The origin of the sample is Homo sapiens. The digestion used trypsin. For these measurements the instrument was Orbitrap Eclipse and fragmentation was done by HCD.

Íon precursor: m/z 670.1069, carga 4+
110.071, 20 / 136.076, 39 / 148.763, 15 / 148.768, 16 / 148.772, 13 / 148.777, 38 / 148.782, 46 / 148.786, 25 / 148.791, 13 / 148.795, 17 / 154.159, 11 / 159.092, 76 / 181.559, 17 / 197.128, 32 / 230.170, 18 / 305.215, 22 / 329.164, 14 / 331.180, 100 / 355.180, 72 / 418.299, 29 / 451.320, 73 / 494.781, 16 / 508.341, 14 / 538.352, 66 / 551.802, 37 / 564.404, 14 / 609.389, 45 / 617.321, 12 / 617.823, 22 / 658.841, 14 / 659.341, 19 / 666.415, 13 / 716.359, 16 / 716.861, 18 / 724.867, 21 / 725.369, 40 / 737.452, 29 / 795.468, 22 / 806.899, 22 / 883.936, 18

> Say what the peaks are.
110.07 [immonium H], 136.08 [immonium Y], 159.09 [immonium W], 305.22 [whole tag], 418.30 [b1], 451.32 [y1], 494.78 [b6²⁺], 538.35 [y2], 551.80 [b7²⁺], 609.39 [y3], 617.32 [b8²⁺], 658.84 [b9-H2O²⁺], 659.34 [b9-H2O²⁺ isotope], 666.42 [b3], 716.36 [b10-NH3²⁺], 716.86 [b10-NH3²⁺ isotope], 724.87 [b10²⁺], 737.45 [b4], 795.47 [y4], 883.94 [b13-NH3²⁺]

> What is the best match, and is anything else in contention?
(+304.21)-LFTAHNNMTNYATVWASK(+304.21), secure

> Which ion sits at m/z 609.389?
m/z 609.389: y3, the last 3 residues (ASK), charge 1+.